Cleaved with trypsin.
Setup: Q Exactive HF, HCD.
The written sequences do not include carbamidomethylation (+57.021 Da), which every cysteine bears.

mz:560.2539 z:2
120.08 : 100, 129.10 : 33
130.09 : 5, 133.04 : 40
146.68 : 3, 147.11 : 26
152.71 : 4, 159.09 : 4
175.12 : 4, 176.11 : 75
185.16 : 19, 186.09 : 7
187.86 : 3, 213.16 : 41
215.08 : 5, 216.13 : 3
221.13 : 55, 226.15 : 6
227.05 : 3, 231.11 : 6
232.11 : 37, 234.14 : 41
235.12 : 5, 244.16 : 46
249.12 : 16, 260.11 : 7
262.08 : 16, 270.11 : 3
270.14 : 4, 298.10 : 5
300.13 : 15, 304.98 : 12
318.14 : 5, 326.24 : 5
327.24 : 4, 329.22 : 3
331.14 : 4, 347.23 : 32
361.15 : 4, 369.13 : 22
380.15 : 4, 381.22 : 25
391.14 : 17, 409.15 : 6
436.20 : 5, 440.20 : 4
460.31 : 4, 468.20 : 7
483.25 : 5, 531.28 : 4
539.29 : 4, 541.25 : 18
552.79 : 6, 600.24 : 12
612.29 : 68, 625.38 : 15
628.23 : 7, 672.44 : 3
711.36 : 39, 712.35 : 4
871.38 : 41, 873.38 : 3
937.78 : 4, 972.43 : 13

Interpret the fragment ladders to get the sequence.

The precursor appears at m/z 560.2539 with charge 2+; its neutral mass is 1118.493 Da.

Reading from the C-terminal end, the y series starts at water plus a proton (19.018):
y1 147.11: +128.09 = K
y2 244.16: +97.05 = P
y3 381.22: +137.06 = H
y4 541.25: +160.03 = C(+57.02)
y5 612.29: +71.04 = A
y6 711.36: +99.07 = V
y7 871.38: +160.02 = C(+57.02)
y8 972.43: +101.05 = T
Remainder from the last y ion to MH+: 147.07 = F

Here is the b series, read from the N-terminus and starting from a proton (1.007):
b2 249.12: +248.11 = a gap that could be F + T
b3 409.15: +160.03 = C(+57.02)

The spectrum is assigned to FTCVACHPK, calculated mass 1118.500 Da.

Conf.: 99%
Fragment assignments: 120.08 [imm F], 129.10 [y1-H2O], 130.09 [y1-NH3], 133.04 [imm C(cam)], 147.11 [y1], 221.13 [a2], 226.15 [y2-H2O], 231.11 [b2-H2O], 235.12 [int HP], 244.16 [y2], 249.12 [b2], 262.08 [int TC], 298.10 [int CH], 331.14 [int CVA], 361.15 [int TCV], 369.13 [int ACH], 381.22 [y3], 391.14 [b3-H2O], 409.15 [b3], 436.20 [y7++], 468.20 [int VACH], 541.25 [y4], 612.29 [y5], 711.36 [y6], 871.38 [y7], 972.43 [y8]